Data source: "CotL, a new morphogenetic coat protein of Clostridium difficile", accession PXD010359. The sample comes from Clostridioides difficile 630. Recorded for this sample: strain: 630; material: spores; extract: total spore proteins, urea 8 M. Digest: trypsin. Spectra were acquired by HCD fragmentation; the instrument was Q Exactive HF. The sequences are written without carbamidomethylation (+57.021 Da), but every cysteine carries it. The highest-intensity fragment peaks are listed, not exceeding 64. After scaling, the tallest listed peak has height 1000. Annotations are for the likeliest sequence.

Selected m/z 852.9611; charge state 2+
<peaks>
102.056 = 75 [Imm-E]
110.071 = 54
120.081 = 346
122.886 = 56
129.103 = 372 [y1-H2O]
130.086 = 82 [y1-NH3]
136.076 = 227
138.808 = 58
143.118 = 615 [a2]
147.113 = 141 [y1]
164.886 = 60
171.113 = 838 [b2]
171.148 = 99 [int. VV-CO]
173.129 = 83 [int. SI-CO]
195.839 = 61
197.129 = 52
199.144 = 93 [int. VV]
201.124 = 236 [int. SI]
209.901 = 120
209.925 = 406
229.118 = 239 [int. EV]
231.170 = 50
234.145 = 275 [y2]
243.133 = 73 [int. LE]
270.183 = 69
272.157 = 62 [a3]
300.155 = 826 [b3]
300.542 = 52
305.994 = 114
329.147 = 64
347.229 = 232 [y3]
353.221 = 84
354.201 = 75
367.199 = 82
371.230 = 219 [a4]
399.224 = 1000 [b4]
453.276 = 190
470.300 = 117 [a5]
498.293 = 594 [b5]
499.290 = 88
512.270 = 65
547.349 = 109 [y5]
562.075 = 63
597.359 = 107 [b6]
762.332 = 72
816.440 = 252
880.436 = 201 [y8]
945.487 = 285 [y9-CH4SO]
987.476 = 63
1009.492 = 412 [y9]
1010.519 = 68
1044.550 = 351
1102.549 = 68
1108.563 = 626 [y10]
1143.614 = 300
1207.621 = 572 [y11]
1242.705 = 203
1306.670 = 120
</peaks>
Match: GLEVVVVEAM[Oxidation]DSILSK - 0.99
PTMs: oxidation on M10
Calculated mass: 1703.9015 Da
Intensity explained: 69%
Backbone bonds with an ion: 11 of 15
From protein: Oxidoreductase (CD630_16230, Q186H7)
Order not fixed by the main ion series: G1-L2, A9-D11, S12-I13